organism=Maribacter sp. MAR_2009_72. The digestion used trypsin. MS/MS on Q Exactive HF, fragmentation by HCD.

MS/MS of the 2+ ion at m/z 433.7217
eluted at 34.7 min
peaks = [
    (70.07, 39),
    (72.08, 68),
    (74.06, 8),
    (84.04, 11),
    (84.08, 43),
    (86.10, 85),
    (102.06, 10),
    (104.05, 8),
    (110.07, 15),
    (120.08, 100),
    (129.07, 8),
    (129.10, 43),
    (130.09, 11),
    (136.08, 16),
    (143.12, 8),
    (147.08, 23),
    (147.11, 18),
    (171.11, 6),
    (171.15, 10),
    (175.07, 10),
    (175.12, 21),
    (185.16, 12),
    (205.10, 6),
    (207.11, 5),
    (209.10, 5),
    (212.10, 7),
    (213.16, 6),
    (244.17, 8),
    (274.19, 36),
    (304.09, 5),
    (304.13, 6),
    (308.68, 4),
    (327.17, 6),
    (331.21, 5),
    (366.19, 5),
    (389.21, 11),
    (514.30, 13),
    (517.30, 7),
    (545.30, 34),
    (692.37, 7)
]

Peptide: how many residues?
8 amino acid residues.

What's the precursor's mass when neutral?
It comes to 865.429 Da, via (m/z − 1.00728) × 2.

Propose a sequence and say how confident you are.
SSFGVDVR 99%

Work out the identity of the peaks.
175.12 → y(1)+
274.19 → y(2)+
389.21 → y(3)+
545.30 → y(5)+
692.37 → y(6)+
175.07 → b(2)+
304.13 → b(3)-H2O+
147.08 → a(2)+
205.10 → internal FG
72.08 → immonium V
120.08 → immonium F

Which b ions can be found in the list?
b2.

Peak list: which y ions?
y1, y2, y3, y5 and y6.

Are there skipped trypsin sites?
No site was missed.